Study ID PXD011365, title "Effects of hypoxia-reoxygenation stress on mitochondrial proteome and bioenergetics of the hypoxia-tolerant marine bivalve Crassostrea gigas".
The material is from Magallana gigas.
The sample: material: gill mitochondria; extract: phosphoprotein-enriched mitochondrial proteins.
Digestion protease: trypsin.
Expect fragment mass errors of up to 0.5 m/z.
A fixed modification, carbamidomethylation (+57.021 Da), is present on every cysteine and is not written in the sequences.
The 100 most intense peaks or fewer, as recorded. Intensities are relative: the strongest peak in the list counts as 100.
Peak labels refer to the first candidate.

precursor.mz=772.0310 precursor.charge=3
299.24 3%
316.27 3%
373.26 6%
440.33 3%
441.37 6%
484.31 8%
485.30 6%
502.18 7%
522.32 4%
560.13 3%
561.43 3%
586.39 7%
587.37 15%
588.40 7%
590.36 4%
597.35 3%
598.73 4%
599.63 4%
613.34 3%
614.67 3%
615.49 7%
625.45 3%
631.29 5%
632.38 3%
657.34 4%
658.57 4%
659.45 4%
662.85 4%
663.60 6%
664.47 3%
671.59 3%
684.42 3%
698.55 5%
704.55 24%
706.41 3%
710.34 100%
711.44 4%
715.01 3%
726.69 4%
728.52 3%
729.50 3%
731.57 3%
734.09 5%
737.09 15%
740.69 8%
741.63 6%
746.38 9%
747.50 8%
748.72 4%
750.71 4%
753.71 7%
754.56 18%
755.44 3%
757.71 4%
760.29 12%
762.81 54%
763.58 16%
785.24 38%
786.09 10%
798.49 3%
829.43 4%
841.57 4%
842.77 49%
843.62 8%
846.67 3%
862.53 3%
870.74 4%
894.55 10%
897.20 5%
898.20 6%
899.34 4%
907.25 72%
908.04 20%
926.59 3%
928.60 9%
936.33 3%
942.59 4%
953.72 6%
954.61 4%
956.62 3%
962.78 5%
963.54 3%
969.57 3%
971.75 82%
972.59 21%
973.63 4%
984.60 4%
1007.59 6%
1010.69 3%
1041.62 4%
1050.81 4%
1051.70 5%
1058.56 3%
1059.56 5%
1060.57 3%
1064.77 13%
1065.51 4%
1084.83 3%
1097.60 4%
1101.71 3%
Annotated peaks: 710.34 y18³⁺, 971.75 y17²⁺, 907.25 y16²⁺, 842.77 y15²⁺, 785.24 y14²⁺, 1064.77 y18²⁺, 746.38 b6, 484.31 b4-H2O, 502.18 b4, 373.26 b3, 631.29 b5, 522.32 y4, 841.57 y7, 969.57 y8
Assignment: DAWEEDPFGANIKDGFIYAR [99%]
Calculated mass: 2313.0702 Da; Error: +0.4 ppm; Explained intensity: 43%; Residues the ladder does not order: D1-A2, P7-I12, D14-F16, I17-R20